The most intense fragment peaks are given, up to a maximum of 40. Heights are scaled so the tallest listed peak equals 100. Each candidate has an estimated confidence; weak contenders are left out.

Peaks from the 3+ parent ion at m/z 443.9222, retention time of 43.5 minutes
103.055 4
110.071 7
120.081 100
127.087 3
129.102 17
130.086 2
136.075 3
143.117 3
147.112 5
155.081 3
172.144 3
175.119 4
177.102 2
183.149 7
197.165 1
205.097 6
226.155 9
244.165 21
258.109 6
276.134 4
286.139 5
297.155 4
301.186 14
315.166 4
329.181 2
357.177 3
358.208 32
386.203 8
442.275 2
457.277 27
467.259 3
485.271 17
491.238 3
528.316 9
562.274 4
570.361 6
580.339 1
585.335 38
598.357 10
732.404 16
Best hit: KADAVIFGAVGGPK (almost certain)
PTMs: none
Calculated monoisotopic mass: 1328.7452 Da
Error: -0.3 ppm
Intensity explained: 90%
Cleavages seen: 11 of 13
Protein: 3-isopropylmalate dehydrogenase (leuB, A0A1I7NSU4)
Specificity: one end was not made by the enzyme
Order not fixed by the main ion series: K1-D3
Assignments:
120.08	imm(F)
127.09	GP-CO internal
129.10	y1-H2O+
130.09	y1-NH3+
147.11	y1+
155.08	GP internal
172.14	a2+
177.10	FG-CO internal
205.10	FG internal
226.16	y2-H2O+
244.17	y2+
258.11	ADA internal
276.13	FGA internal
286.14	DAV internal
297.16	b3-H2O+
301.19	y3+
315.17	b3+
357.18	ADAV internal
358.21	y4+
386.20	b4+
457.28	y5+
467.26	b5-H2O+
485.27	b5+
528.32	y6+
570.36	a6+
580.34	b6-H2O+
585.34	y7+
598.36	b6+
732.40	y8+

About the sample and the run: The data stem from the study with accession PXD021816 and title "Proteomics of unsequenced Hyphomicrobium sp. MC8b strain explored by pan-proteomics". The sample was obtained from Hyphomicrobium sp. MC8b. Protease: trypsin. Acquisition instrument: Q Exactive HF.